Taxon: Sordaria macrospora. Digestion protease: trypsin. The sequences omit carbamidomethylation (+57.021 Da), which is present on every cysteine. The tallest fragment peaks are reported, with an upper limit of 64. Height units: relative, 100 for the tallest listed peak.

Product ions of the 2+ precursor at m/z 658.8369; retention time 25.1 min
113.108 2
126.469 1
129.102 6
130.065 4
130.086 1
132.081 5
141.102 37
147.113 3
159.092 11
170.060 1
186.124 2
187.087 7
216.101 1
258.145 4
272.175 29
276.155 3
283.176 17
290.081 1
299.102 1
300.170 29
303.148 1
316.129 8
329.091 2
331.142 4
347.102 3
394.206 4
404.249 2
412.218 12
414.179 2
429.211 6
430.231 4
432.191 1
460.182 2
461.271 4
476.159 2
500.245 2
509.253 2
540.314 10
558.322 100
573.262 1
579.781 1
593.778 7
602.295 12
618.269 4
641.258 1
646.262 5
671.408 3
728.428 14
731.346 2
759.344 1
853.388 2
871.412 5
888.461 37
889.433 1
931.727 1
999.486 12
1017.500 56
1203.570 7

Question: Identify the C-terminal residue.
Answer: Lysine (K)

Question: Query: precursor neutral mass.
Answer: By the relation M = (m/z − 1.00728) × 2, M is 1315.659 Da.

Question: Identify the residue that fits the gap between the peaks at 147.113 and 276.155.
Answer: Between the peaks lies a gap of 129.042, matching glutamate (E), for which the residue mass is 129.043.

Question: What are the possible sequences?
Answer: IWECGIPGKEK
Probability: 99%

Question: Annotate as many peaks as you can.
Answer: {"147.11": "y1 +K", "276.16": "y2 +E", "404.25": "y3 +K", "461.27": "y4 +G", "558.32": "y5 +P", "671.41": "y6 +I", "728.43": "y7 +G", "888.46": "y8 +C", "1017.50": "y9 +E", "509.25": "y9++", "1203.57": "y10 +W", "602.30": "y10++", "300.17": "b2 +IW", "429.21": "b3 +E", "646.26": "b5 +CG", "759.34": "b6 +I", "129.10": "y1-H2O", "130.09": "y1-NH3", "258.15": "y2-H2O", "540.31": "y5-H2O", "999.49": "y9-H2O", "500.25": "y9-H2O++", "593.78": "y10-NH3++", "272.18": "a2", "618.27": "a5", "186.12": "internal-GK", "283.18": "internal-PGK", "290.08": "internal-EC", "316.13": "internal-WE", "329.09": "internal-ECG-H2O", "331.14": "internal-CGI", "347.10": "internal-ECG", "412.22": "internal-PGKE", "460.18": "internal-ECGI", "476.16": "internal-WEC", "159.09": "imm. W"}

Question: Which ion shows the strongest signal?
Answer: m/z 558.322 = y5; the last 5 residues (PGKEK), charge 1+.

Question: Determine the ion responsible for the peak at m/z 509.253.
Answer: m/z 509.253, ion y9++, the last 9 residues (ECGIPGKEK), charge 2+.